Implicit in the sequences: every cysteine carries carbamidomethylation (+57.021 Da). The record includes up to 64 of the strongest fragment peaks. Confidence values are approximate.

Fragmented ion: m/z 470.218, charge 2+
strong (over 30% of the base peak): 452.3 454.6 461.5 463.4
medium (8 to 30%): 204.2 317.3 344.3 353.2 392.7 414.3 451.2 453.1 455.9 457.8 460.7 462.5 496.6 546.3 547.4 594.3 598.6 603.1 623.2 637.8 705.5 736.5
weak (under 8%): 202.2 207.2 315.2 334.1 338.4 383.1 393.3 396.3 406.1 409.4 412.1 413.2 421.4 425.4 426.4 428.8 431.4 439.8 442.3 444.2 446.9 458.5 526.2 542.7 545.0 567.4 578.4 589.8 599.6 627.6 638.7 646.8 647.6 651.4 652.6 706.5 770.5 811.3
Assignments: 461.5 (p-H2O++) | 317.3 (y3) | 414.3 (y4-NH3) | 623.2 (b5) | 736.5 (b6) | 353.2 (a3) | 204.2 (y2) | 431.4 (y4)
Candidates, best first:
1. (ac)-NGS(ph)KNLGK - fairly confident
Mods: acetylation on the N-terminus and phosphorylation on S3 | Theoretical neutral mass: 938.4223 Da | Cleavages seen: 3 of 7 | Organism: Mus musculus

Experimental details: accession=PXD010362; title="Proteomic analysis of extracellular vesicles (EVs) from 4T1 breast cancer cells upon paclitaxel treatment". The specimen is from Mus musculus. Conditions of this sample: strain: 4T1; material: extracellular vesicles; treatment: vehicle (cremophor); time: 72 h; medium: EV-depleted medium with 5% FBS. Measured on LTQ Orbitrap Elite. MS2 resolution: low (0.5 m/z tolerance).